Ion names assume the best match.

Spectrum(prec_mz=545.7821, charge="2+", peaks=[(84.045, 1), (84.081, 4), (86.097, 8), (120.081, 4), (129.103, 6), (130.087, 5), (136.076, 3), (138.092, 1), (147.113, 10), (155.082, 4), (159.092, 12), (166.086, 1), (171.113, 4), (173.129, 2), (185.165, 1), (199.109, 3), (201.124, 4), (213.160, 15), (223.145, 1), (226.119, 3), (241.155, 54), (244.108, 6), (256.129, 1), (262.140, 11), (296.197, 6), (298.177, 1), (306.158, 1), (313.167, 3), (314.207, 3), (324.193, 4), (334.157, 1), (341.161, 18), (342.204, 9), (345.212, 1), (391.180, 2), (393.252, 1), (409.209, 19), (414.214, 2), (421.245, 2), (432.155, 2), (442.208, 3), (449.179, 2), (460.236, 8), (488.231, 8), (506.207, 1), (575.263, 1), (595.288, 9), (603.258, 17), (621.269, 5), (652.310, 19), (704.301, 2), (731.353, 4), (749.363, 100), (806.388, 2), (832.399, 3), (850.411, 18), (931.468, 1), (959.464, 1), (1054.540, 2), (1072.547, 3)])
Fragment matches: 147.113 (y1); 262.140 (y2); 409.209 (y3); 595.288 (y4); 652.310 (y5); 749.363 (y6); 850.411 (y7); 241.155 (b2); 342.204 (b3); 129.103 (y1-H2O); 130.087 (y1-NH3); 731.353 (y6-H2O); 832.399 (y7-H2O); 931.468 (y8-H2O); 223.145 (b2-H2O); 324.193 (b3-H2O); 421.245 (b4-H2O); 213.160 (a2); 314.207 (a3); 155.082 (PG internal); 171.113 (TP-CO internal); 173.129 (VT-CO internal); 199.109 (TP internal); 201.124 (VT internal); 244.108 (GW internal); 256.129 (TPG internal); 298.177 (VTP internal); 306.158 (WF-CO internal); 334.157 (WF internal); 341.161 (PGW internal); 391.180 (GWF internal); 442.208 (TPGW internal); 488.231 (PGWF internal); 506.207 (GWFD internal); 603.258 (PGWFD internal); 84.081 (imm K-NH3); 86.097 (imm L/I); 120.081 (imm F); 159.092 (imm W)
Candidate sequences:
1. (+27.99)-LVTPGWFDK [75%]
2. anything else [25%]

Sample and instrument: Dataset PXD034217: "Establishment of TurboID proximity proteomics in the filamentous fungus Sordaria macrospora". The sample comes from Sordaria macrospora. The sample: material: mycelium; medium: Sordaria Westergaard's medium with 50 nM biotin and 40 mg/L arginine; time: 4 days growth; treatment: biotin boost 10 µM, 30 min; extract: biotin affinity purification (Strep-Tactin). Cleavage enzyme: trypsin. The peptides were measured on Q Exactive HF. Peaks come from MaxQuant's processed lists, in which most multiply charged fragments are given as 1+.